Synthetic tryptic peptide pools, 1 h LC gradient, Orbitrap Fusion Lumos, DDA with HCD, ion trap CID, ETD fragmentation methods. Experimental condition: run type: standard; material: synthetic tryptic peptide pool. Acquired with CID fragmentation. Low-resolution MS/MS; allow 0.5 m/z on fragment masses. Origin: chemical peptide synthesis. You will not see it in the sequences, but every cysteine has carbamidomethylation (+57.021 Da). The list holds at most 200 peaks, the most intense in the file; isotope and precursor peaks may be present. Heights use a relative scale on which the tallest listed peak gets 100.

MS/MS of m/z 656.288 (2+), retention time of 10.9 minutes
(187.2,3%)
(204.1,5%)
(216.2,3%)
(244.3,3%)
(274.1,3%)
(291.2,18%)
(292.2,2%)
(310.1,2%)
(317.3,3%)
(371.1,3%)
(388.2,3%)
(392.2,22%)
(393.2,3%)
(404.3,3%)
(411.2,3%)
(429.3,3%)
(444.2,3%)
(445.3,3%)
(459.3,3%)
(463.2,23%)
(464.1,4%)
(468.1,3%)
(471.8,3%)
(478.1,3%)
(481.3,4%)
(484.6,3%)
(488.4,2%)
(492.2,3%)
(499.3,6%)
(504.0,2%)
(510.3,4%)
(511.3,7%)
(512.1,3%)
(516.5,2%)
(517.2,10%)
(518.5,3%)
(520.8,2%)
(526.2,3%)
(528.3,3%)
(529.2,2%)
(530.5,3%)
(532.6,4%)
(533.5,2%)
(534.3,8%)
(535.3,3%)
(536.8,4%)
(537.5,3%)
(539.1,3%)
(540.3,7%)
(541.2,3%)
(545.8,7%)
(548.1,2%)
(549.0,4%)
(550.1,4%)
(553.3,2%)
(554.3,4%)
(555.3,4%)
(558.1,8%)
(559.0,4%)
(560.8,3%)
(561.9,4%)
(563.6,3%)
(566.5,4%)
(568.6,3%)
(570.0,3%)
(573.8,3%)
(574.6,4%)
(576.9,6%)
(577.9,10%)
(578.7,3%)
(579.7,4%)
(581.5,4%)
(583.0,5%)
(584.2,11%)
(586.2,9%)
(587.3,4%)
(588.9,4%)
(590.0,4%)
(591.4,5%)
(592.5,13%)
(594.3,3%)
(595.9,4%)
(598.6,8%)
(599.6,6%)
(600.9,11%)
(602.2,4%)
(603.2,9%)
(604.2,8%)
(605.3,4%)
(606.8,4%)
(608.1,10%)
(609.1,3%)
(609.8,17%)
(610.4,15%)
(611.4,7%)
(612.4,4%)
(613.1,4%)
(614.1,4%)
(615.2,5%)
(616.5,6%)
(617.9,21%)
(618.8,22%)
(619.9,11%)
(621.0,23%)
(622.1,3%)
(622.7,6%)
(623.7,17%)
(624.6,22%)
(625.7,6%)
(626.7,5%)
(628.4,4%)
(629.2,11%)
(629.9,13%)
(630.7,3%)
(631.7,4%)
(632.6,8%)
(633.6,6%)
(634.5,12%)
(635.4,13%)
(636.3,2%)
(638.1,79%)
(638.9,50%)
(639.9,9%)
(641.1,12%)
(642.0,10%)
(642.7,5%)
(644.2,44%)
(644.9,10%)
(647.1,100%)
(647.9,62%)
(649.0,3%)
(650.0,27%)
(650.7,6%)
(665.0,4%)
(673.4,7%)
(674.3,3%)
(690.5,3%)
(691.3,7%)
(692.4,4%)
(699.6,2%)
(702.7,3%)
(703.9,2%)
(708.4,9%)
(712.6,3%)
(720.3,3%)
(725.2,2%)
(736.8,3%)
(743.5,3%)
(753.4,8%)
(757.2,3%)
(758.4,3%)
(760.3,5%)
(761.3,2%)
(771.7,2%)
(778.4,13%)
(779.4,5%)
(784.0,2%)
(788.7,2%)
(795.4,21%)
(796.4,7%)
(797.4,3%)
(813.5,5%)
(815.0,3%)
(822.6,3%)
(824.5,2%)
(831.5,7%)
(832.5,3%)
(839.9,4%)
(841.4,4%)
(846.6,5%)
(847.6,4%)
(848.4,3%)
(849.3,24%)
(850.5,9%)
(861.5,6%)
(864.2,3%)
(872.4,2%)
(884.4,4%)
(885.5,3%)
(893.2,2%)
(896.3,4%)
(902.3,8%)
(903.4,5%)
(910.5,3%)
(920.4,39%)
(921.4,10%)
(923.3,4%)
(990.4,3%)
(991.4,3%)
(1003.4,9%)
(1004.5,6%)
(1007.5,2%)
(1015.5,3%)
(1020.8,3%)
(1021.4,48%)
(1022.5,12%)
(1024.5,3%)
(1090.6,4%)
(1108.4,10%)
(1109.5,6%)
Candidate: EASTQSSSAATSQG
ID confidence: confident
Chemical formula: C49H82N16O26; Cleavages seen: 8 of 13; Measured neutral mass: 1310.561 Da; Termini: one end was not made by the enzyme; Residues the ladder does not order: E1-S3, T4-Q5, Q13-G14
Peak labels: y2 (204.1) | y3 (291.2) | b4-H2O (371.1) | y4 (392.2) | y4 13C (393.2) | y5 (463.2) | y5 13C (464.1) | b5 (517.2) | y6 (534.3) | y6 13C (535.3) | b6-H2O (586.2) | parent-H2O++ (647.1) | y8 (708.4) | b8-H2O (760.3) | b8 (778.4) | b8 13C (779.4) | y9 (795.4) | y9 13C (796.4) | b9 (849.3) | b9 13C (850.5) | b10-H2O (902.3) | b10 (920.4) | b10 13C (921.4) | b11-H2O (1003.4) | b11-H2O 13C (1004.5) | b11 (1021.4) | b11 13C (1022.5) | y11 (1024.5) | b12 (1108.4) | b12 13C (1109.5)